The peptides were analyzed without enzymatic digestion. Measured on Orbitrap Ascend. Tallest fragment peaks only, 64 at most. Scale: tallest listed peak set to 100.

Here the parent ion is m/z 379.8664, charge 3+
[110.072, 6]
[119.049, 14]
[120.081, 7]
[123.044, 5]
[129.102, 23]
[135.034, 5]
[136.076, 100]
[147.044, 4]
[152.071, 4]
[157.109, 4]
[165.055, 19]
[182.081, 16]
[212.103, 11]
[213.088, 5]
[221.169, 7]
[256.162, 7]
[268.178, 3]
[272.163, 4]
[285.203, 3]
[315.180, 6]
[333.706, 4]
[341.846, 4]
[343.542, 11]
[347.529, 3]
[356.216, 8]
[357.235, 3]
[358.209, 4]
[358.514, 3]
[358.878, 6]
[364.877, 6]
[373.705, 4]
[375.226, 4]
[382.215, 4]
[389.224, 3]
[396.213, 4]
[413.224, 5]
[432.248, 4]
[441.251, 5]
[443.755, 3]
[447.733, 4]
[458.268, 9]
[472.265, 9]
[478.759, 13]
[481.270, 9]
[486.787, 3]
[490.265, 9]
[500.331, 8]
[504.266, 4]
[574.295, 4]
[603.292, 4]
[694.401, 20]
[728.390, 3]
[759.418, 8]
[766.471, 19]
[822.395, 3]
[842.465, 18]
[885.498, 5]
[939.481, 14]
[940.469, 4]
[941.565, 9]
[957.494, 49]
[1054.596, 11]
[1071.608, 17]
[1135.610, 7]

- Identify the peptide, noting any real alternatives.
  RKSKPNMNY (99%)

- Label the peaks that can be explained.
  136.076 -> Imm-Y | 694.401 -> b6-NH3 | 842.465 -> b7 | 182.081 -> y1 | 939.481 -> b8-NH3 | 478.759 -> b8++ | 356.216 -> b6++ | 500.331 -> b4 | 413.224 -> b7-NH3++ | 268.178 -> b2-NH3 | 285.203 -> b2

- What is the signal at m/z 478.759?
  The ion observed at m/z 478.759 is b8++. It represents the first 8 residues (RKSKPNMN), charge 2+.